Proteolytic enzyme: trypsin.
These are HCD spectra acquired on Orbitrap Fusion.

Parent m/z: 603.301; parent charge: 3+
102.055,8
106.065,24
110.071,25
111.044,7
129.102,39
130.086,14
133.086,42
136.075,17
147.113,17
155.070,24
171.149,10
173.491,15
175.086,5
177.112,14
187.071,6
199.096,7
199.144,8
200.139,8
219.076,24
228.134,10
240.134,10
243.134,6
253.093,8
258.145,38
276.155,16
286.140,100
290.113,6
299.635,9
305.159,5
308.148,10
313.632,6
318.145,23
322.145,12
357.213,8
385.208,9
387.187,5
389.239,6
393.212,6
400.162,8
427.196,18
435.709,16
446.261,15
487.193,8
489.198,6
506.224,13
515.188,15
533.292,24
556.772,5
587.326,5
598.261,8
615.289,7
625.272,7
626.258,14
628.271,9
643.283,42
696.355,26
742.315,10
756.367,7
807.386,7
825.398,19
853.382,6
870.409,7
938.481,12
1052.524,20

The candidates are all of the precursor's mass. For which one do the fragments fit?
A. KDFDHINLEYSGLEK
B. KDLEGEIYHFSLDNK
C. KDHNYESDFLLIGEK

A, which is KDFDHINLEYSGLEK. Matches (b and y ions) = 16 for A, 3 for B and 4 for C.

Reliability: confident
Ion assignments: Imm-E = 102.055 | Imm-H = 110.071 | y1-18 = 129.102 | y1-17 = 130.086 | Imm-Y = 136.075 | y1 = 147.113 | int(IN-28) = 200.139 | int(IN) = 228.134 | int(LE) = 243.134 | int(DH) = 253.093 | y2-18 = 258.145 | y2 = 276.155 | b5-17^2+ = 313.632 | b5^2+ = 322.145 | int(SGLE) = 387.187 | y3 = 389.239 | int(FDH) = 400.162 | b7-17^2+ = 427.196 | b7^2+ = 435.709 | y4 = 446.261 | b4-17 = 489.198 | b4 = 506.224 | int(DFDH) = 515.188 | y5 = 533.292 | b9^2+ = 556.772 | a5 = 615.289 | b5-18 = 625.272 | b5-17 = 626.258 | b5 = 643.283 | y6 = 696.355 | b6 = 756.367 | y7-18 = 807.386 | y7 = 825.398 | b7-17 = 853.382 | b7 = 870.409 | y8 = 938.481 | y9 = 1052.524